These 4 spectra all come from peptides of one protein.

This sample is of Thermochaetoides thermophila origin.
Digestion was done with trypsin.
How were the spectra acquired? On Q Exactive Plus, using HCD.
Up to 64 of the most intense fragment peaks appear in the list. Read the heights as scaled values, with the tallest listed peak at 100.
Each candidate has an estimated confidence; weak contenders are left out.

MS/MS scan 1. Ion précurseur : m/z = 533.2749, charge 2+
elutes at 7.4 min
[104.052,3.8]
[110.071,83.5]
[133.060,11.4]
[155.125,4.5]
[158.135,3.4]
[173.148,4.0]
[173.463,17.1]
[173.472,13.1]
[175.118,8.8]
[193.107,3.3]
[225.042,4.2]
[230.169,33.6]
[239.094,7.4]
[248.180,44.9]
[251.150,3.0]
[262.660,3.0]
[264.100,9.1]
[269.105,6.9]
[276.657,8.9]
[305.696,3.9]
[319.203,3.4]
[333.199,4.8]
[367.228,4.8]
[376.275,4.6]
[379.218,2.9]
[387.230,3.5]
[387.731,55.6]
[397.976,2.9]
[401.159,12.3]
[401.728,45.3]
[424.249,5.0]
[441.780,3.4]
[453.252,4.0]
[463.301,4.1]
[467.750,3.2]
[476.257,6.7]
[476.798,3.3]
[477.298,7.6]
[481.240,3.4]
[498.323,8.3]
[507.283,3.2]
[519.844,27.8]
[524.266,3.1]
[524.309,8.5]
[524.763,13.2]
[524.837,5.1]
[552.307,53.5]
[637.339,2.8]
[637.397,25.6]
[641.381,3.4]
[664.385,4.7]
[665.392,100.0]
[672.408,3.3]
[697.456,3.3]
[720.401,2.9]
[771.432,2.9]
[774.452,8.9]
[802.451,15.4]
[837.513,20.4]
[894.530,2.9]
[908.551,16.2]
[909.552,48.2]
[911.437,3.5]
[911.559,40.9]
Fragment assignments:
104.052 immonium M
110.071 immonium H
133.060 y1+
230.169 cleaved tag
251.150 int LH
264.100 y2+
269.105 int HM
333.199 b4++
367.228 b1+
401.159 y3+
401.728 b5++
424.249 b2+
524.266 precursor-H2O++
524.309 a3+
524.763 precursor-NH3++
552.307 b3+
637.397 a4+
665.392 b4+
774.452 a5+
802.451 b5+
Matches:
1. [TMT6plex]-HGQLHMN (95%)

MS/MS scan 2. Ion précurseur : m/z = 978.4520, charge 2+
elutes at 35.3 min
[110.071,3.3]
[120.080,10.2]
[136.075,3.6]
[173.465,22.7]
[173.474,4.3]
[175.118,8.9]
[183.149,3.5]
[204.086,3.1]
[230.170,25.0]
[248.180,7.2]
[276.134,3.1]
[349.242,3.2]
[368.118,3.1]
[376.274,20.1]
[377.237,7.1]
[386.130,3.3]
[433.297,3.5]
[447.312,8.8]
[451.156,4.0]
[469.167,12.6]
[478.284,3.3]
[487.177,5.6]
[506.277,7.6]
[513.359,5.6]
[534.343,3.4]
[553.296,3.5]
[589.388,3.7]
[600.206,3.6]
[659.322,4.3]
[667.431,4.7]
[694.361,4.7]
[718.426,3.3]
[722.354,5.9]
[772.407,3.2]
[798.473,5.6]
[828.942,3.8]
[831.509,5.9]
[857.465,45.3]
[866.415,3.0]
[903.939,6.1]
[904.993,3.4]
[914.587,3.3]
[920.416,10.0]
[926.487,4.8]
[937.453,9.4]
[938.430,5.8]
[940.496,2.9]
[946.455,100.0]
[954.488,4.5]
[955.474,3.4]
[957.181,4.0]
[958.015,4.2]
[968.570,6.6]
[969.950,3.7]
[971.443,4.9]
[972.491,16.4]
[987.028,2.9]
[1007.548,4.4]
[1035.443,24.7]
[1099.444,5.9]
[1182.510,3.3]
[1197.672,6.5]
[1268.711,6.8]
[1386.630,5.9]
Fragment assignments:
120.080 immonium F
175.118 y1+
230.170 cleaved tag
349.242 a1+
377.237 b1+
478.284 a2+
506.277 b2+
694.361 a4+
722.354 b4+
857.465 y6+
920.416 b6-CH4SO+
946.455 precursor-CH4SO++
972.491 y7+
1035.443 b7-CH4SO+
1099.444 b7+
1182.510 b8-CH4SO+
1386.630 y11-CH4SO+
Matches:
1. [TMT6plex]-FESEM[Oxidation]DN[Deamidated]FFQLFR (99%)

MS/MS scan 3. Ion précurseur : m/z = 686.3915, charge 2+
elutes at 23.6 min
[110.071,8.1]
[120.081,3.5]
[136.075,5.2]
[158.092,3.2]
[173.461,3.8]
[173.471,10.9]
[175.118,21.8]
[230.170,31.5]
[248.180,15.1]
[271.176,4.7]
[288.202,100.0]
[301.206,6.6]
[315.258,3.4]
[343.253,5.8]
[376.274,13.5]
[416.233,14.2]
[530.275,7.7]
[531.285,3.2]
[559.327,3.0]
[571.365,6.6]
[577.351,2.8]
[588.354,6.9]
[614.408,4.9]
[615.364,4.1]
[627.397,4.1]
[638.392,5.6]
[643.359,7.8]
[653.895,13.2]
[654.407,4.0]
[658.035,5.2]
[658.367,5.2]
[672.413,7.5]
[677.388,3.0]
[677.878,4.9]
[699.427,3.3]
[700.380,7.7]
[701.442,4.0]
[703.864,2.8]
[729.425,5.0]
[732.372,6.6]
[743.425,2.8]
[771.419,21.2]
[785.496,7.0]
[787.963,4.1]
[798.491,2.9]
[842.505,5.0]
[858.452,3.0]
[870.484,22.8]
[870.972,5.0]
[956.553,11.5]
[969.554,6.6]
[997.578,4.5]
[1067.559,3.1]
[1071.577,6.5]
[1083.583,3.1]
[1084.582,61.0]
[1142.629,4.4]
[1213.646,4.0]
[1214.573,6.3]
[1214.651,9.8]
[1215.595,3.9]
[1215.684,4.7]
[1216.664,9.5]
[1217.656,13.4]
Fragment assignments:
158.092 y1-NH3+
175.118 y1+
230.170 cleaved tag
271.176 y2-NH3+
288.202 y2+
301.206 b1+
416.233 b2+
530.275 b3+
615.364 a4+
643.359 b4+
677.388 precursor-H2O++
677.878 precursor-NH3++
700.380 b5+
729.425 y7+
743.425 a6+
771.419 b6+
842.505 y8+
870.484 b7+
956.553 y9+
969.554 b8+
1067.559 b9-NH3+
1071.577 y10+
1084.582 b9+
Matches:
1. [TMT6plex]-ADNLGAVVDLR (99%)

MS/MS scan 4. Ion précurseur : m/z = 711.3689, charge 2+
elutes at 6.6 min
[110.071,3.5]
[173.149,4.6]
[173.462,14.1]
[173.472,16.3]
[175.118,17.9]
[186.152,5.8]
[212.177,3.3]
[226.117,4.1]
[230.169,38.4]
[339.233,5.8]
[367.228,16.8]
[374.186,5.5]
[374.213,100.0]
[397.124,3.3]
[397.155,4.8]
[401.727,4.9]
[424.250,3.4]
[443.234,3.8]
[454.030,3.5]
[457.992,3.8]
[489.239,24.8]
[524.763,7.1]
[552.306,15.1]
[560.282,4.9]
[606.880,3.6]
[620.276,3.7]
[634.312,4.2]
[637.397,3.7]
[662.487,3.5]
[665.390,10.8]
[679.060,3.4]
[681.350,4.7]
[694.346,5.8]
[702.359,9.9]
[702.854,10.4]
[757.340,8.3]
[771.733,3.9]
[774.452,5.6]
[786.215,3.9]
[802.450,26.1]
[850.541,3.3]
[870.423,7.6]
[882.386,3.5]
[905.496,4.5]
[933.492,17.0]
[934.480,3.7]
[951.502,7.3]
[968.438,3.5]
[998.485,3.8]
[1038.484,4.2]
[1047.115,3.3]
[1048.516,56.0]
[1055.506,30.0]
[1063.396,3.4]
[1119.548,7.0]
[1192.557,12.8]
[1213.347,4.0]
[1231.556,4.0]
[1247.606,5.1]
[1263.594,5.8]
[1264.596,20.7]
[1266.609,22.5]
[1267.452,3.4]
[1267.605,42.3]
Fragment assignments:
110.071 immonium H
175.118 y1+
230.169 cleaved tag
339.233 a1+
367.228 b1+
374.213 y3+
401.727 b5++
424.250 b2+
489.239 y4+
524.763 b7++
552.306 b3+
560.282 b8++
620.276 y5+
637.397 a4+
665.390 b4+
702.359 precursor-H2O++
702.854 precursor-NH3++
757.340 y6+
774.452 a5+
802.450 b5+
870.423 y7+
905.496 a6+
933.492 b6+
998.485 y8+
1038.484 y9-NH3+
1048.516 b7+
1055.506 y9+
1119.548 b8+
1247.606 b9+
Matches:
1. [TMT6plex]-HGQLHMN[Deamidated]AQR (99%)

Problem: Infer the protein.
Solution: UTP--glucose-1-phosphate uridylyltransferase (CTHT_0053750, G0SBJ0, Chaetomium thermophilum).

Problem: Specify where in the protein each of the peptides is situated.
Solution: FESEMDNFFQLFR (149-161), ADNLGAVVDLR (345-355), HGQLHMN (508-514), HGQLHMNAQR (508-517).

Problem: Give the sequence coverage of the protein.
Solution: A total of 34 of 602 residues (6%).